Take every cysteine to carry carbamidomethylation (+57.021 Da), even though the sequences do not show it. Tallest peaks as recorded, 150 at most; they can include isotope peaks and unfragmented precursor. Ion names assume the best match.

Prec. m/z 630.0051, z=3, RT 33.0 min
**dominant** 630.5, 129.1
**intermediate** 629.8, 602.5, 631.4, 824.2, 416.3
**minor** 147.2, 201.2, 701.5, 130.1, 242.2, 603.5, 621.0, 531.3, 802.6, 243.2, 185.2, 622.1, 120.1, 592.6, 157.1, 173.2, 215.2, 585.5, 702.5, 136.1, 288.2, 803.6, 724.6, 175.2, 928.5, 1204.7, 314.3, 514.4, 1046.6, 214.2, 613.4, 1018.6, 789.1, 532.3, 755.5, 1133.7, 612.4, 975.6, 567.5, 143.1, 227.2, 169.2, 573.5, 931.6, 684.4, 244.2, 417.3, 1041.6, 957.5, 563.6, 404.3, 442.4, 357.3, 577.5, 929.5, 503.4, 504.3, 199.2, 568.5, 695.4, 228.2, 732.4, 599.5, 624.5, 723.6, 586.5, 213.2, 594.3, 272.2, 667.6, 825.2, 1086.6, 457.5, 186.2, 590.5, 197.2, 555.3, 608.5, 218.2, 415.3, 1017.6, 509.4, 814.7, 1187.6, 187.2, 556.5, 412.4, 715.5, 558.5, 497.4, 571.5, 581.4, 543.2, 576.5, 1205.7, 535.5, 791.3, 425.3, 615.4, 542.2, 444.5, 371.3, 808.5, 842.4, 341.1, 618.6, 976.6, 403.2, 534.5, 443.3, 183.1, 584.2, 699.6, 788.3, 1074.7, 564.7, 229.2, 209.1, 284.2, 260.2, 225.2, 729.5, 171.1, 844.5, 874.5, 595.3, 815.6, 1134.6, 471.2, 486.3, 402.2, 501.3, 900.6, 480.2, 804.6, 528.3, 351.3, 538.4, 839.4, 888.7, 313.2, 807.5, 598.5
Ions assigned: 129.1 (y1-H2O), 602.5 (y5), 824.2 (y15^2), 416.3 (y3), 147.2 (y1), 701.5 (y6), 242.2 (b2), 603.5 (y5 isotope), 531.3 (y4), 802.6 (y7), 157.1 (b3^2), 1204.7 (y11), 514.4 (y4-NH3), 1046.6 (y9), 755.5 (b7), 1133.7 (y10), 567.5 (y10^2), 931.6 (y8), 417.3 (y3 isotope), 957.5 (b9), 442.4 (b4), 667.6 (y12^2), 1086.6 (b10), 555.3 (b5), 1187.6 (b11), 1205.7 (y11 isotope), 425.3 (b4-NH3), 842.4 (b8), 1134.6 (y10 isotope), 351.3 (y6^2), 538.4 (b5-NH3), 313.2 (b3)
Plausible peptides: {"LKAELEASDETVADLRK": "99%"}
Mods: none; Molecular formula: C80H138N22O30; Mass error: -0.8 ppm; Matched intensity: 29%; Protein: Uncharacterized protein (A0A913WWE5); Residues: 880-896

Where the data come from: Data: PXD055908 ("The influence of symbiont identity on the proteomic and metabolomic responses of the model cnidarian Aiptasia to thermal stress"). Sample source (organism): Exaiptasia diaphana. Sample details: material: host tissue fraction (symbionts removed). Proteolysis was carried out with trypsin. Tandem mass spectra were obtained on Orbitrap Fusion Lumos by means of HCD fragmentation. Expect fragment mass errors of up to 0.5 m/z.